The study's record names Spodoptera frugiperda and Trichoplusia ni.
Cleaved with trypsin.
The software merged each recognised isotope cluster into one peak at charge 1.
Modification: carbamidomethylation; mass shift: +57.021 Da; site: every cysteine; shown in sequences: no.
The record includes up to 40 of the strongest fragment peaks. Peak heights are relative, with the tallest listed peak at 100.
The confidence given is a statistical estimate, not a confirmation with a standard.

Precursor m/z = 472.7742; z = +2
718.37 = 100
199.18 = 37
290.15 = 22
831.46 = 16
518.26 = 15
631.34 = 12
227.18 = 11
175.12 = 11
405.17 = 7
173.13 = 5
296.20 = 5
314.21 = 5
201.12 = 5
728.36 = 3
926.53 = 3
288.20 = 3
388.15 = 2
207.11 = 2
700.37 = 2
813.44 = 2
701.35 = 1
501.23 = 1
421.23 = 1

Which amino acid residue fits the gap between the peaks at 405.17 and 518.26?
The interval measures 113.09 and matches leucine or isoleucine (L/I), residue mass 113.08.

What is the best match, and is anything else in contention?
LLSLIDDR, 0.99

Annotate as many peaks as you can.
173.13 -> internal LS-28, 175.12 -> y1, 199.18 -> a2, 201.12 -> internal LS, 227.18 -> b2, 290.15 -> y2, 296.20 -> b3-18, 314.21 -> b3, 388.15 -> y3-17, 405.17 -> y3, 501.23 -> y4-17, 518.26 -> y4, 631.34 -> y5, 700.37 -> y6-18, 701.35 -> y6-17, 718.37 -> y6, 813.44 -> y7-18, 831.46 -> y7

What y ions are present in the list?
y1, y2, y3, y4, y5, y6 and y7.

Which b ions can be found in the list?
b2 and b3.